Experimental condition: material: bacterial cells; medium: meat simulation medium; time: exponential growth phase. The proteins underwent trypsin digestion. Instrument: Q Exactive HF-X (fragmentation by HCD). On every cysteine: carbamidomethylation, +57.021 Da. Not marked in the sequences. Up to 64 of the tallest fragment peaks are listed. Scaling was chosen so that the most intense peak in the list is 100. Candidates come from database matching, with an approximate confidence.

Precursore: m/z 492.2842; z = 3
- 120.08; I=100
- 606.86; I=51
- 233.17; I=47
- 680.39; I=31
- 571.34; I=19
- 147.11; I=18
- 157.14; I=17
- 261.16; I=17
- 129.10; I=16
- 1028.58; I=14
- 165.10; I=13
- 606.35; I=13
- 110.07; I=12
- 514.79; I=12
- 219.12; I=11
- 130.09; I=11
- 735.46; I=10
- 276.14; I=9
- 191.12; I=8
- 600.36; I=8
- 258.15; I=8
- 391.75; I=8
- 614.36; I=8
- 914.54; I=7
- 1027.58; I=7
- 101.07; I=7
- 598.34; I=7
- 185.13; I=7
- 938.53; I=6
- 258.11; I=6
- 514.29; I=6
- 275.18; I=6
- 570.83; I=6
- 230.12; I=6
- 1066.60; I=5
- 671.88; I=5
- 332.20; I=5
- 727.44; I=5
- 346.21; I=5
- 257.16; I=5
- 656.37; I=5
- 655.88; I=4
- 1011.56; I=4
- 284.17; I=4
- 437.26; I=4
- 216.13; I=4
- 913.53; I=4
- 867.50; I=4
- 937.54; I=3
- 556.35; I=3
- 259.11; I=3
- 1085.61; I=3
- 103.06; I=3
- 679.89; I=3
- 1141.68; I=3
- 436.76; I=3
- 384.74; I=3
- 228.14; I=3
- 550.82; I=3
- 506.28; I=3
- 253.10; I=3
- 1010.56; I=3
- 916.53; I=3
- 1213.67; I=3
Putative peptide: FQVLDHPLIQHK (prob. 99%)
Molecular formula: C69H107N19O17 | Calculated mass: 1473.8092 Da | Intensity explained: 32% | Bond coverage: 6 of 11 | Observed mass: 1473.831 Da | Order not shown by the fragments: F1-Q2, L4-D5, P7-Q10
Assignments:
147.11: y1
284.17: y2
735.46: y6
436.76: y7++
550.82: y9++
600.36: y10++
276.14: b2
129.10: y1-H2O
130.09: y1-NH3
655.88: y11-NH3++
259.11: b2-NH3
101.07: imm(Q)
110.07: imm(H)
120.08: imm(F)
Another precursor seems to contribute: IFALNSNRPLAQK, 3+, precursor 491.29. Ions: b2 261.16, y2 275.18, b3 332.20, y3 346.21, y5 556.35, y8 913.53, y9 1027.58